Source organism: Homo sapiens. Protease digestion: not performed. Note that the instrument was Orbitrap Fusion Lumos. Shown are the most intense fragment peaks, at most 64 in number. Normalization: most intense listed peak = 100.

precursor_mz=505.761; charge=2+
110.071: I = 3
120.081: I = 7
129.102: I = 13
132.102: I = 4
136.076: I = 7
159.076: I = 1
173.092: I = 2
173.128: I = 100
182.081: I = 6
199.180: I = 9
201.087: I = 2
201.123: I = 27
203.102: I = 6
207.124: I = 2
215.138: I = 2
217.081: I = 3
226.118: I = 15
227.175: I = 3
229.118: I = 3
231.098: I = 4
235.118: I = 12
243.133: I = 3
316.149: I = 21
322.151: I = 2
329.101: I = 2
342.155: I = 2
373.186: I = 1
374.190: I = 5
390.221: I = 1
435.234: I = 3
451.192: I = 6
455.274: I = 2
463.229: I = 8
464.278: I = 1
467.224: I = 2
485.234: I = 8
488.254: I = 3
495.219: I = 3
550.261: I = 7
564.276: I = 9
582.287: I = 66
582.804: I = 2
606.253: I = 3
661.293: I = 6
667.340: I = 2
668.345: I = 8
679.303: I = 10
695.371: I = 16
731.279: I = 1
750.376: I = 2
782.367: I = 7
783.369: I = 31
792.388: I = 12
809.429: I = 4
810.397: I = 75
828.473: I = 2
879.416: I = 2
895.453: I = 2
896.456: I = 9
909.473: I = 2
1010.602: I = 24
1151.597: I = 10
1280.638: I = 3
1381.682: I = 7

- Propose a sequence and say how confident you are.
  {"SLDLPHSEL": 0.99}

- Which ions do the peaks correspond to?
  173.128 is a2; 810.397 is y7; 582.287 is y5; 201.123 is b2; 316.149 is b3; 695.371 is y6; 235.118 is PH internal; 792.388 is y7-18; 564.276 is y5-18; 485.234 is y4; 463.229 is DLPH internal; 451.192 is PHSE internal; 132.102 is y1; 243.133 is y2-18; 110.071 is Imm-H; 217.081 is SE internal; 229.118 is LD internal; 435.234 is LPHS internal; 467.224 is y4-18; 322.151 is PHS internal; 750.376 is b7; 207.124 is PH-28 internal; 879.416 is b8

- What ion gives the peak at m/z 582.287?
  The identity of the m/z 582.287 peak is y5: the last 5 residues (PHSEL), charge 1+.

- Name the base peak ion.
  Assignment for m/z 173.128: a2, i.e. the first 2 residues (SL), charge 1+, minus CO.